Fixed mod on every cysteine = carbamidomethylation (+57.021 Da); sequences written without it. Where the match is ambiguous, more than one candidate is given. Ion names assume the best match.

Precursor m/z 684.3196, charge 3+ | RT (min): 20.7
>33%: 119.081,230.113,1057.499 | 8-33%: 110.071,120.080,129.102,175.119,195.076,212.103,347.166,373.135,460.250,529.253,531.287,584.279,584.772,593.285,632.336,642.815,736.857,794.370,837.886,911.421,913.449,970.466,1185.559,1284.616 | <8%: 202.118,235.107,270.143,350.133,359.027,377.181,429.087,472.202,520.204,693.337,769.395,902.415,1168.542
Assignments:
- H immonium, 110.07
- F immonium, 120.08
- y1, 175.12
- a2, 202.12
- b2-H2O, 212.10
- b2, 230.11
- internal FS, 235.11
- y3, 347.17
- internal FSD, 350.13
- b3, 377.18
- y4, 460.25
- y11^2, 529.25
- y5, 531.29
- y12-H2O^2, 584.28
- y12-NH3^2, 584.77
- y12^2, 593.29
- y6, 632.34
- y13^2, 642.82
- y14^2, 693.34
- y15^2, 736.86
- y7, 769.40
- y16^2, 794.37
- y17^2, 837.89
- y18-H2O^2, 902.42
- y18^2, 911.42
- y9, 913.45
- y10, 970.47
- y11, 1057.50
- y12, 1185.56
- y13, 1284.62
Candidate sequences:
1) TQFSDSTVQSGGSHTALGDR [99%]
Mods: none | Calculated monoisotopic mass: 2049.9352 Da | Mass error: +0.9 ppm | Protein match: Protein HEG homolog 1 (HEG1, Q9ULI3) | Protein positions: 486-505 | Protein's organism: Homo sapiens | Observed mass: 2049.937 Da

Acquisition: The sample is from Homo sapiens. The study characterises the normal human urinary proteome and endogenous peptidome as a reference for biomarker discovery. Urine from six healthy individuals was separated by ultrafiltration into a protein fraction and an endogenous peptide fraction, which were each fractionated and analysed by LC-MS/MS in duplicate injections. Recorded for this sample: material: urine; clinical group: healthy; extract: protein fraction (ultrafiltration retentate, digested); fraction: fraction 6; method: LC-MS/MS, Q Exactive. The method of fragmentation was HCD.